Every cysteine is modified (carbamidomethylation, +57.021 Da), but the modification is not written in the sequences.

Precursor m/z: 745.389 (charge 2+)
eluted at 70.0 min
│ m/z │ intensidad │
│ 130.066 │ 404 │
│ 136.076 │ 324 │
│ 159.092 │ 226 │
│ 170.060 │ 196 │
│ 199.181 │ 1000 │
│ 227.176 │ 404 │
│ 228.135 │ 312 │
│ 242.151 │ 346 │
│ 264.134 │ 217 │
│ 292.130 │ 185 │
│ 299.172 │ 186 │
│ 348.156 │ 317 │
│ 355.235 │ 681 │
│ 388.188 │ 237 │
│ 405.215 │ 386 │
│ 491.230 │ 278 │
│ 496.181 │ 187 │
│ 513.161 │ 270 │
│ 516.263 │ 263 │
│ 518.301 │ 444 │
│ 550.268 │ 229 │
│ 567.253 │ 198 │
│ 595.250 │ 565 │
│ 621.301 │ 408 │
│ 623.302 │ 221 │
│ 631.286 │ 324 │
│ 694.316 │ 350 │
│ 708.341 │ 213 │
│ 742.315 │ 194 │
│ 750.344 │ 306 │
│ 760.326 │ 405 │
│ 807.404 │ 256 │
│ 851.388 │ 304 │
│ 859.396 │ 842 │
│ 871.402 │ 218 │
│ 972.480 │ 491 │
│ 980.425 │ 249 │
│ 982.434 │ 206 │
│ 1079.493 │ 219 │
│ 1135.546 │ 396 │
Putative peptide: LIQYIVEDGGHVF
Assignment confidence: 99%
Lower-ranked matches: none close
Elemental formula: C70H104N16O20
Bonds covered: 7 of 12
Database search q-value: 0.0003
Protein: Acetyl-CoA carboxylase 1 (Acaca, Q5SWU9)
Protein positions: 761-773
Organism: Mus musculus
Specificity: one end was not made by the enzyme
Assignments: 136.076 is imm Y, 199.181 is a2, 227.176 is b2, 242.151 is internal-IQ, 264.134 is internal-QY-CO, 292.130 is internal-QY, 355.235 is b3, 405.215 is internal-IQY, 516.263 is y5, 518.301 is b4, 623.302 is y11-H2O++, 631.286 is y6, 742.315 is y7-H2O, 760.326 is y7, 859.396 is y8, 972.480 is y9, 1135.546 is y10

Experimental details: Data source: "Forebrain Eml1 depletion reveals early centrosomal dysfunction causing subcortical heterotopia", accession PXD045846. The sample comes from Mus musculus. The sample: strain: Neuro2A; material: cells; genotype: BioID-EML1 T243A mutant; treatment: biotin; dose: 0.05 mM; extract: streptavidin pull-down of biotinylated proteins. The proteins were cleaved with trypsin. Recorded with HCD fragmentation (instrument: Q Exactive).